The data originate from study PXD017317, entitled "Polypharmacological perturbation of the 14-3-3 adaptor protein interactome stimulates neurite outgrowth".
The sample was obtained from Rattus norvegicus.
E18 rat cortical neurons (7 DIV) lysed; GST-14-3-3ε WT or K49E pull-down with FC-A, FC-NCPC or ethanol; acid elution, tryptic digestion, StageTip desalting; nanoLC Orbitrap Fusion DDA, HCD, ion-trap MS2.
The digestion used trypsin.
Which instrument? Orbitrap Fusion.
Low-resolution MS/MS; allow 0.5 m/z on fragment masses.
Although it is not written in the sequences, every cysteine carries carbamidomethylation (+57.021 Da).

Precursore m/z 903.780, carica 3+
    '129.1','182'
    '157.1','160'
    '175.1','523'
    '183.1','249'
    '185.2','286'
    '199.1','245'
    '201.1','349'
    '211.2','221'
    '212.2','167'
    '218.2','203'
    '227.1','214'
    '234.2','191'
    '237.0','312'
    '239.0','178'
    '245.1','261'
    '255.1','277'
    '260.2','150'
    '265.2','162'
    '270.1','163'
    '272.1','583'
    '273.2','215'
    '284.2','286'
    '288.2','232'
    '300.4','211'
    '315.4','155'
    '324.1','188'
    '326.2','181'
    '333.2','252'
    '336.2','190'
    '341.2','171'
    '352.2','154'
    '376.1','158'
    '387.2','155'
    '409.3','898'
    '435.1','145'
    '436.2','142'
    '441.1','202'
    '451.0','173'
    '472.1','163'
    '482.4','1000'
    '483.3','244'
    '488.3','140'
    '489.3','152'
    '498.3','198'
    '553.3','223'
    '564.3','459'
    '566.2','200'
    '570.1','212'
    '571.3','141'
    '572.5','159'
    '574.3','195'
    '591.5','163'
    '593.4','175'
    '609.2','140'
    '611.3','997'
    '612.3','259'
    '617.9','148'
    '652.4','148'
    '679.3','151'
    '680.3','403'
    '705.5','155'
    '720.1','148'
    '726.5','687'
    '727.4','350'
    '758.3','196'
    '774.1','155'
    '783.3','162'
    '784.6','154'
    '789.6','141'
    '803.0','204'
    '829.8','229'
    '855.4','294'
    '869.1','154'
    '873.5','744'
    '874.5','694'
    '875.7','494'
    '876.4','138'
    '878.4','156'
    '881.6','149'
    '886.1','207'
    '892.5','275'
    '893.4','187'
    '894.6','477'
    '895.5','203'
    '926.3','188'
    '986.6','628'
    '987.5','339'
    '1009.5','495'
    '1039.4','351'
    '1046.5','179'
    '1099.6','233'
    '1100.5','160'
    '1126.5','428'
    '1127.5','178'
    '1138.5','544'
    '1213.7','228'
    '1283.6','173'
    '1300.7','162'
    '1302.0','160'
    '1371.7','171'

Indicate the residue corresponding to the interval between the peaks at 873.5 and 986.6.
Gap: 113.1 | Match: leucine or isoleucine (L/I) | Residue mass: 113.1

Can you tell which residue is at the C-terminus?
Arginine, i.e. R.

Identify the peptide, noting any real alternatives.
SPVPLDDGIDEAEASNLLFDEPIPR - 99%

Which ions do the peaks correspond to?
mz,ion
157.1,a2 or y1-18
175.1,y1
185.2,b2
272.1,y2
284.2,b3
482.4,y4
483.3,y4 13C
593.4,y5-18
611.3,y5
612.3,y5 13C
705.5,b14(2+)
726.5,y6
727.4,y6 13C
873.5,y7
894.6,b9
895.5,b9 13C
986.6,y8
987.5,y8 13C
1009.5,b10
1099.6,y9
1100.5,y9 13C
1138.5,b11
1213.7,y10
1300.7,y11
1371.7,y12

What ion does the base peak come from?
It is y4 at m/z 482.4: the last 4 residues (PIPR), charge 1+.

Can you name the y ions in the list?
y1, y2, y4, y5, y6, y7, y8, y9, y10, y11 and y12.

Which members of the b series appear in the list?
b2, b3, b9, b10, b11 and b14.

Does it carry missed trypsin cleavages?
No site was missed.